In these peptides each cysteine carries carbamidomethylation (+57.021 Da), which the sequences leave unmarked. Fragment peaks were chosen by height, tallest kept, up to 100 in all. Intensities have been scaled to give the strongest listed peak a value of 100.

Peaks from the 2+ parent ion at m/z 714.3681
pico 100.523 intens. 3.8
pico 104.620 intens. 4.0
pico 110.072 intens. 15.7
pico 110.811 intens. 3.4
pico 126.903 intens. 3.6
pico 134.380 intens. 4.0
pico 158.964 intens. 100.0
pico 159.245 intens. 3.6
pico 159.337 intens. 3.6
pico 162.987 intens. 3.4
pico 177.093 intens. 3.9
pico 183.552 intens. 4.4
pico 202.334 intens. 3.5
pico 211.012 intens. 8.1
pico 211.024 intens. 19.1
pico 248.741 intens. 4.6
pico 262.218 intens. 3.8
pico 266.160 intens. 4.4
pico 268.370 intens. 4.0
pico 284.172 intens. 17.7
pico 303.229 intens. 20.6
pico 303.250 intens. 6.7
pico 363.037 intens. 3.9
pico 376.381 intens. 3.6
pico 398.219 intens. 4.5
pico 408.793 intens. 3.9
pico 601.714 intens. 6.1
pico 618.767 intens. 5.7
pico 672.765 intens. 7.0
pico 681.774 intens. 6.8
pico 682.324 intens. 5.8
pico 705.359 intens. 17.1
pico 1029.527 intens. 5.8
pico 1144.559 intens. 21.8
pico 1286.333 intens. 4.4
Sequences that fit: {"RYPELLQEDHK": "toss-up, 60%"}
Precursor neutral mass: 1426.722 Da
Ion assignments: H immonium 110.072; y2-H2O+ 266.160; y2+ 284.172; parent-H2O++ 705.359; b8+ 1029.527; b9+ 1144.559

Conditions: The sample derives from Synechocystis sp. PCC 6803. Conditions of this sample: strain: FLAG-ChlG/ΔchlG/ΔhliC; genotype: FLAG-tagged ChlG, chlG deletion, hliC knockout; material: thylakoid membranes; treatment: high light (300 µmol photons m-2 s-1); time: 2 h high light; medium: BG11; extract: anti-FLAG pulldown of FLAG-ChlG complexes. Proteins were digested with trypsin. For these measurements the instrument was Q Exactive HF.